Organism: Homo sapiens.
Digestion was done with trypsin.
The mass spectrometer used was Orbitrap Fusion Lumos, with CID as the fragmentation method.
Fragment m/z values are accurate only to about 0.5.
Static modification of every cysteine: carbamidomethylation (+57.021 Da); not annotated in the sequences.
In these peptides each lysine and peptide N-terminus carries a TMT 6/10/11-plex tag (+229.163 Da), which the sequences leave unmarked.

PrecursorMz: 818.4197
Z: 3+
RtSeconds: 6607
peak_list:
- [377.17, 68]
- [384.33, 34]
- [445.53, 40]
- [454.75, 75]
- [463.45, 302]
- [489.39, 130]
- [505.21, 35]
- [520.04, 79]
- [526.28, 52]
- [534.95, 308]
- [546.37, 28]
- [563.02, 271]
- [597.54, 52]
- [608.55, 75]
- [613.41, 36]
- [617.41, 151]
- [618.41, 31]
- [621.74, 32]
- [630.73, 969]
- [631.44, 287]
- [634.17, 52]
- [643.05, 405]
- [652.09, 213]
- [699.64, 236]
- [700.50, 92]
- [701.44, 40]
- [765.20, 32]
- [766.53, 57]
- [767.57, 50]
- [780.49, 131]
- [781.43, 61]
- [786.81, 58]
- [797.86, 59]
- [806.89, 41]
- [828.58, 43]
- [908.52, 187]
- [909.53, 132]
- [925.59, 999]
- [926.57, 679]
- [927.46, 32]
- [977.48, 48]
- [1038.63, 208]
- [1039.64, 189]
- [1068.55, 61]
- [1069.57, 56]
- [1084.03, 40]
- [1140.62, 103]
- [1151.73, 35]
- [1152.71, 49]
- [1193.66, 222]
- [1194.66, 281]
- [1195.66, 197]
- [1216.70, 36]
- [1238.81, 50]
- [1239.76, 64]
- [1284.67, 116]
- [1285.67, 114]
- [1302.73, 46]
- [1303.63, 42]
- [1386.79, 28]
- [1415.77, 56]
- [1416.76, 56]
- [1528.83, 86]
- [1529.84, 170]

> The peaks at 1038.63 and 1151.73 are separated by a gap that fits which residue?
Subtraction gives 113.10, which matches the residue mass of leucine or isoleucine (L/I) (113.08).

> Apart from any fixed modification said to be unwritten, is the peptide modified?
None.

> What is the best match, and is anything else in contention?
TNTAYQCFSILPQSSTHIR (prob. 0.99)

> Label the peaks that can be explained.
{"463.45": "y8(2+)", "520.04": "y9(2+)", "526.28": "y4", "534.95": "b7(2+)", "546.37": "b3", "613.41": "y5", "617.41": "b4", "618.41": "b4 M+1", "630.73": "y16-H2O(3+)", "643.05": "b9-H2O(2+)", "652.09": "b9(2+)", "699.64": "b10-H2O(2+)", "780.49": "b5", "781.43": "b5 M+1", "908.52": "b6", "909.53": "b6 M+1", "925.59": "y8", "926.57": "y8 M+1", "1038.63": "y9", "1068.55": "b7", "1151.73": "y10", "1238.81": "y11", "1284.67": "b9-H2O", "1285.67": "b9-H2O M+1", "1302.73": "b9", "1303.63": "b9 M+1", "1415.77": "b10", "1416.76": "b10 M+1", "1528.83": "b11"}

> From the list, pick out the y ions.
y4, y5, y8, y9, y10 and y11.

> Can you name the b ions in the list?
b3, b4, b5, b6, b7, b9, b10 and b11.

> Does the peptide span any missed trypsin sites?
Zero missed sites.